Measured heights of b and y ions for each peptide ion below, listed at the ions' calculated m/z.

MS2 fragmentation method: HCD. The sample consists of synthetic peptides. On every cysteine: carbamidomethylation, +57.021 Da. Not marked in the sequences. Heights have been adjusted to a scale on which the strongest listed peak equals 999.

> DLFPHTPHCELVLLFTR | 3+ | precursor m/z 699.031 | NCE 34
175.119 470 y(1)
229.118 999 b(2)
276.167 80 y(2)
376.187 150 b(3)
423.235 340 y(3)
473.239 90 b(4)
536.319 400 y(4)
553.248 100 b(9)^2
575.818 50 y(9)^2
610.298 90 b(5)
617.769 300 b(10)^2
644.348 500 y(10)^2
649.403 739 y(5)
674.311 140 b(11)^2
692.874 310 y(11)^2
711.346 60 b(6)
723.845 60 b(12)^2
743.398 210 y(12)^2
748.472 460 y(6)
811.927 220 y(13)^2
860.454 500 y(14)^2
861.556 210 y(7)
933.988 100 y(15)^2
945.458 60 b(8)
990.598 200 y(8)
1150.629 200 y(9)
1384.741 240 y(11)
1485.788 40 y(12)

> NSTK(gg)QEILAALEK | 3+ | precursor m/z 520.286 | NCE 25
147.113 30 y(1)
202.082 110 b(2)
266.160 20 y(5)^2
273.138 10 b(4)^2
276.155 50 y(2)
322.703 110 y(6)^2
337.167 30 b(5)^2
379.245 40 y(7)^2
389.239 70 y(3)
401.688 110 b(6)^2
458.230 110 b(7)^2
460.277 200 y(4)
507.795 20 y(9)^2
514.772 30 b(8)^2
531.314 669 y(5)
545.268 30 b(4)
550.291 20 b(9)^2
585.809 10 b(10)^2
628.864 60 y(10)^2
644.398 999 y(6)
673.326 40 b(5)
679.388 190 y(11)^2
722.904 100 y(12)^2
757.482 200 y(7)
802.369 290 b(6)
886.524 110 y(8)
915.453 130 b(7)
1014.583 30 y(9)

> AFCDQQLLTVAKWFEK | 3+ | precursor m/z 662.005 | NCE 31
147.113 120 y(1)
219.113 280 b(2)
276.155 100 y(2)
379.143 110 b(3)
404.721 50 y(6)^2
423.224 130 y(3)
454.255 40 y(7)^2
494.170 20 b(4)
504.779 100 y(8)^2
561.321 80 y(9)^2
609.303 240 y(4)
617.863 70 y(10)^2
622.229 30 b(5)
681.893 80 y(11)^2
737.398 430 y(5)
745.922 150 y(12)^2
750.288 60 b(6)
803.435 450 y(13)^2
808.435 400 y(6)
863.372 40 b(7)
883.451 999 y(14)^2
907.504 230 y(7)
956.985 30 y(15)^2
1008.551 529 y(8)
1121.635 390 y(9)
1234.719 190 y(10)
1362.778 60 y(11)

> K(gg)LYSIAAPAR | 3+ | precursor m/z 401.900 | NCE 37
172.108 400 y(3)^2
175.119 639 y(1)
207.627 20 y(4)^2
246.156 230 y(2)
343.209 989 y(3)
356.229 130 b(2)
414.246 619 y(4)
485.283 999 y(5)
519.293 150 b(3)
598.367 70 y(6)
606.325 190 b(4)
685.399 120 y(7)
719.409 80 b(5)
790.446 20 b(6)

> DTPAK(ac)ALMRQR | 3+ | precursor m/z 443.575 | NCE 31
175.119 110 y(1)
217.082 70 b(2)
387.724 70 y(6)^2
472.777 180 y(7)^2
508.295 539 y(8)^2
556.821 999 y(9)^2

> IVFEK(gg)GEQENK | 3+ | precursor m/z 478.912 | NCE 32
147.113 140 y(1)
213.160 410 b(2)
261.156 360 y(2)
360.228 20 b(3)
390.198 120 y(3)
473.733 270 y(7)^2
518.257 180 y(4)
538.254 80 y(8)^2
611.789 390 y(9)^2
647.299 120 y(5)
661.323 40 y(10)^2
704.321 999 y(6)
946.459 490 y(7)
1075.501 180 y(8)
1222.570 30 y(9)

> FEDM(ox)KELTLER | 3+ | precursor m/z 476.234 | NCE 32
175.119 549 y(1)
259.650 20 y(4)^2
277.118 220 b(2)
304.162 170 y(2)
392.145 80 b(3)
398.663 30 b(6)^2
417.246 360 y(3)
444.761 180 y(7)^2
518.293 999 y(4)
539.181 20 b(4)
575.792 220 y(9)^2
631.377 470 y(5)
640.314 220 y(10)^2
667.276 20 b(5)
760.420 569 y(6)
796.318 70 b(6)
888.515 230 y(7)

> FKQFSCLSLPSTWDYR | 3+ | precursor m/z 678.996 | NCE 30
175.119 30 y(1)
276.171 40 b(2)
338.182 320 y(2)
404.229 30 b(3)
453.209 50 y(3)
456.226 20 b(7)^2
462.714 380 y(7)^2
499.742 30 b(8)^2
519.256 10 y(8)^2
551.298 10 b(4)
639.289 100 y(4)
740.336 130 y(5)
798.360 30 b(6)
827.368 190 y(6)
911.444 30 b(7)
924.421 999 y(7)
998.476 120 b(8)
1037.505 40 y(8)
1111.560 100 b(9)
1124.537 40 y(9)

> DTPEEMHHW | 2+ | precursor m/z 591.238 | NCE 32
205.097 80 y(1)
217.082 140 b(2)
342.156 340 y(2)
434.674 10 y(6)^2
479.215 130 y(3)
483.200 999 y(7)^2
489.193 20 b(8)^2
533.724 40 y(8)^2
610.255 100 y(4)
739.298 270 y(5)
868.341 290 y(6)
965.393 420 y(7)

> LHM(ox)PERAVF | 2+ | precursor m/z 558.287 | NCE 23
166.086 60 y(1)
251.150 829 b(2)
265.155 20 y(2)
390.695 30 b(6)^2
398.186 639 b(3)
426.213 110 b(7)^2
433.215 40 y(7)^2
475.747 919 b(8)^2
492.293 20 y(4)
501.745 529 y(8)^2
718.388 949 y(6)
780.382 10 b(6)
851.419 30 b(7)
865.424 999 y(7)
950.488 50 b(8)

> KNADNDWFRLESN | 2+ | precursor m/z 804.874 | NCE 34
133.061 333 y(1)
220.093 422 y(2)
243.145 378 b(2)
314.182 244 b(3)
349.135 22 y(3)
383.198 67 y(6)^2
429.209 466 b(4)
462.219 44 y(4)
543.252 67 b(5)
574.268 178 b(9)^2
618.321 444 y(5)
630.810 89 b(10)^2
658.279 355 b(6)
695.331 289 b(11)^2
738.847 155 b(12)^2
765.389 511 y(6)
844.358 89 b(7)
951.468 999 y(7)
991.427 67 b(8)
1066.495 400 y(8)
1147.528 111 b(9)
1180.538 600 y(9)
1295.565 333 y(10)
1366.602 355 y(11)
1480.645 89 y(12)

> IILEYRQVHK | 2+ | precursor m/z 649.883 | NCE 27
147.113 370 y(1)
227.175 649 b(2)
284.172 430 y(2)
340.259 130 b(3)
415.735 80 y(6)^2
469.302 100 b(4)
480.257 80 y(7)^2
536.799 819 y(8)^2
576.830 739 b(9)^2
593.341 230 y(9)^2
667.400 90 y(5)
830.463 300 y(6)
916.525 140 b(7)
959.506 410 y(7)
1015.594 999 b(8)
1072.590 939 y(8)
1152.652 390 b(9)

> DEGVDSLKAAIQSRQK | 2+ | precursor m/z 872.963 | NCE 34
147.113 50 y(1)
245.077 310 b(2)
275.171 30 y(2)
302.098 649 b(3)
401.167 160 b(4)
431.272 40 y(3)
451.264 20 y(8)^2
515.312 130 y(9)^2
516.194 90 b(5)
518.305 150 y(4)
571.854 60 y(10)^2
603.226 110 b(6)
615.370 280 y(11)^2
646.363 320 y(5)
672.883 170 y(12)^2
716.310 50 b(7)
722.418 50 y(13)^2
735.881 50 b(14)^2
750.928 260 y(14)^2
759.447 290 y(6)
799.910 70 b(15)^2
815.450 220 y(15)^2
830.484 519 y(7)
844.405 20 b(8)
901.521 999 y(8)
915.442 120 b(9)
986.479 70 b(10)
1029.616 549 y(9)
1099.563 30 b(11)
1142.700 120 y(10)
1229.732 140 y(11)
1344.759 140 y(12)